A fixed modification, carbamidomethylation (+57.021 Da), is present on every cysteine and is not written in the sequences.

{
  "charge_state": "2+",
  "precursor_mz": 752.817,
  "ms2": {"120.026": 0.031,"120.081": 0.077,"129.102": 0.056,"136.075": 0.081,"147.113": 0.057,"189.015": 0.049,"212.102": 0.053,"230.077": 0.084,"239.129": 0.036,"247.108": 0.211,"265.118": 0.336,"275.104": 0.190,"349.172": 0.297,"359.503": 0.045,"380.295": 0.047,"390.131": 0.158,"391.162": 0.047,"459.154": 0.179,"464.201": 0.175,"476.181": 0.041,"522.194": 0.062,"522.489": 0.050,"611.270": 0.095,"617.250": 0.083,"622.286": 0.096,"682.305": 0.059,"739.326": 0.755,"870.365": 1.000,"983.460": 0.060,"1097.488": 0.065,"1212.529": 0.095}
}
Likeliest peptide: EYDNIMGAFDSDK
ID confidence: 0.99
Explained intensity: 81%; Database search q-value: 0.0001; From protein: Uncharacterized protein LOC113500038 isoform X1 (LOC113500038, A0A7E5W797); Location: 298-310; Organism: Trichoplusia ni; Observed mass: 1503.619 Da
Fragment annotation: 147.113: y1 +K; 349.172: y3 +SD; 464.201: y4 +D; 611.270: y5 +F; 682.305: y6 +A; 739.326: y7 +G; 870.365: y8 +M; 983.460: y9 +I; 1097.488: y10 +N; 1212.529: y11 +D; 129.102: y1-H2O; 275.104: b2-H2O; 390.131: b3-H2O; 617.250: b5-H2O; 265.118: a2; 230.077: int DN; 391.162: int GAFD; 120.081: immonium F; 136.075: immonium Y

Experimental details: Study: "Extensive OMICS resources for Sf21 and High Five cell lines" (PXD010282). Organisms in this study: Spodoptera frugiperda and Trichoplusia ni. Conditions of this sample: strain: High Five; material: cells; extract: tryptic peptides, high pH reversed-phase prefractionated; method: MaxQuant Andromeda peak list, HCD FTMS. enzyme=trypsin. Fragment peaks have been charge-reduced to 1+ wherever their charge could be determined.